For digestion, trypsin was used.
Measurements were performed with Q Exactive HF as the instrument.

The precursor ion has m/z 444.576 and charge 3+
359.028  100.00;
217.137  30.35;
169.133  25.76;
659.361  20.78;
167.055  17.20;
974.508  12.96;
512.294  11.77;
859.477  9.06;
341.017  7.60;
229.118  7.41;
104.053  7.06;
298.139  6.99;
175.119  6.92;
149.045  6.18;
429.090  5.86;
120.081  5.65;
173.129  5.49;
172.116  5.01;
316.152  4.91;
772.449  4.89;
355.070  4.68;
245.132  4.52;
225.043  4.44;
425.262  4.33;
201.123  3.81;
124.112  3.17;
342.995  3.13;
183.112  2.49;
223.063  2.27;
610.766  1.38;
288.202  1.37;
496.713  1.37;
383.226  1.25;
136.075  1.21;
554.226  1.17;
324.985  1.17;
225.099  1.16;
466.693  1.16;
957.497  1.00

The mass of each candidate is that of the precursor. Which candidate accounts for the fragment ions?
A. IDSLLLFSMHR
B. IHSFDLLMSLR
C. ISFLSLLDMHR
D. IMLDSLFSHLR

Candidate D: IMLDSLFSHLR. Count the b and y ions that match: 3 for A, 3 for B, 2 for C and 9 for D.

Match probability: 99%
Ions assigned:
104.053,imm. M
120.081,imm. F
175.119,y1+
217.137,a2+
245.132,b2+
288.202,y2+
298.139,internal-LDS-H2O
316.152,internal-LDS
425.262,y3+
512.294,y4+
659.361,y5+
772.449,y6+
859.477,y7+
974.508,y8+